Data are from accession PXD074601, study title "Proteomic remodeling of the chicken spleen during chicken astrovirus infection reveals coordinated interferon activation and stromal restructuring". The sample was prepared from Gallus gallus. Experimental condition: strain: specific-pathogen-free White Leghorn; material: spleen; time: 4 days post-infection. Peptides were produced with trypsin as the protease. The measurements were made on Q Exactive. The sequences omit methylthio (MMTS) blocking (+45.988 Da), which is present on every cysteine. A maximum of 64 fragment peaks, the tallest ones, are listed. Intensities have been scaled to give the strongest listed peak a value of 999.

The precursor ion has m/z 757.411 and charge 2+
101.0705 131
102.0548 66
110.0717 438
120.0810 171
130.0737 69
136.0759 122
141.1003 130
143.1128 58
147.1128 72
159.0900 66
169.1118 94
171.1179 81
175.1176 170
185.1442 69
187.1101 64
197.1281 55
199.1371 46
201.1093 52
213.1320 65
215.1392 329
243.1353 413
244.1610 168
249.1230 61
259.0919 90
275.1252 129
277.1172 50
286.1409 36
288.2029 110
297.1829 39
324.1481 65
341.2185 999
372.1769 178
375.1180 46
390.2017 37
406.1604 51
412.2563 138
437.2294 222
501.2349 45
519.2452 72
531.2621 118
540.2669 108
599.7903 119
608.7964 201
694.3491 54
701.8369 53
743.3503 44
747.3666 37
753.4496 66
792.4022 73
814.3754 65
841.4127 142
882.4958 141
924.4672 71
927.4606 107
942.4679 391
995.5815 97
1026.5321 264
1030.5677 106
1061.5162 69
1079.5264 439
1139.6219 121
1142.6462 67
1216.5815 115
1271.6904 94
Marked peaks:
147.1128	y1
341.2185	y3
412.2563	y4
753.4496	y7
882.4958	y8
995.5815	y9
1142.6462	y10
1271.6904	y11
243.1353	b2
372.1769	b3
519.2452	b4
501.2349	b4-H2O
215.1392	a2
390.2017	int. EFL
406.1604	int. EEF
102.0548	Imm-E
120.0810	Imm-F
Match: IEEFLEEVLAPPK, 99%
Calculated monoisotopic mass: 1512.8076 Da; Share of listed intensity explained: 36%; Backbone bonds with an ion: 8 of 12; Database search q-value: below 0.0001; Protein's organism: Gallus gallus; Measured neutral mass: 1512.807 Da